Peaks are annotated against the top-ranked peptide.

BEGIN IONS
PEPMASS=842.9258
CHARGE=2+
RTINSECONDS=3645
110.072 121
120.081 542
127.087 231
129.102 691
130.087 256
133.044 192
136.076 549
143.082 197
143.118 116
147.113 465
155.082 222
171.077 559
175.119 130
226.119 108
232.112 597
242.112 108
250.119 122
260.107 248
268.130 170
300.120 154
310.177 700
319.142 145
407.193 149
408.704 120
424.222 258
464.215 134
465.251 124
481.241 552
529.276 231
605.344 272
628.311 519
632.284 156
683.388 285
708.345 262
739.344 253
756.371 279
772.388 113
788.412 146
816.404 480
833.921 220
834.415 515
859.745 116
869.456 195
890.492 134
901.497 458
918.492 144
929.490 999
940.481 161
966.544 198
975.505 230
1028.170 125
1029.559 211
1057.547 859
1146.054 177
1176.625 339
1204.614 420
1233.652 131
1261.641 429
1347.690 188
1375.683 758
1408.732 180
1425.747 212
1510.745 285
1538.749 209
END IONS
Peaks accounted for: 120.08 imm F, 129.10 y1-H2O, 130.09 y1-NH3, 133.04 a1, 136.08 imm Y, 147.11 y1, 232.11 a2, 260.11 b2, 310.18 y2, 319.14 FGN internal, 407.19 y3-NH3, 408.70 b7++, 424.22 y3, 464.22 y4-NH3, 465.25 b8++, 481.24 y4, 529.28 b9++, 605.34 y10++, 628.31 y5, 632.28 b5, 739.34 y6-NH3, 756.37 y6, 788.41 a7, 816.40 b7, 833.92 precursor-H2O++, 834.42 precursor-NH3++, 869.46 y7, 901.50 a8, 929.49 b8, 940.48 y8, 1029.56 a9, 1057.55 b9, 1176.63 a10, 1204.61 b10, 1233.65 a11, 1261.64 b11, 1347.69 a12, 1375.68 b12, 1408.73 y12-NH3, 1425.75 y12, 1510.75 a13, 1538.75 b13
Top hit: C[+57.0215]VTDRLAIQFGNYK
How sure: very strong
PTMs: carbamidomethylation on C1
Elemental formula: C74H117N21O22S
Monoisotopic mass: 1683.8403 Da
Explained intensity: 79%
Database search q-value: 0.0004
Protein: Biglycan (Bgn, P28653)
Location: 355-368
Protein's organism: Mus musculus
Precursor neutral mass: 1683.837 Da
Stretches of unproven order: C1-V2, T3-D4

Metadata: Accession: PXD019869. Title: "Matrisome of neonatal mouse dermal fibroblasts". Source species: Mus musculus. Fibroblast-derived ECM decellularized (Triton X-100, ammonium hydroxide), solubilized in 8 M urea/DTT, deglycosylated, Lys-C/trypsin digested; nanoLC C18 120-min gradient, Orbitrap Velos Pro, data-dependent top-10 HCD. Recorded for this sample: material: extracellular matrix deposited by neonatal dermal fibroblasts; genotype: Spag17 heterozygous; extract: decellularized matrix, urea solubilized, deglycosylated, Lys-C/trypsin digest. The digest was prepared with trypsin. The peptides were measured on LTQ Orbitrap Velos.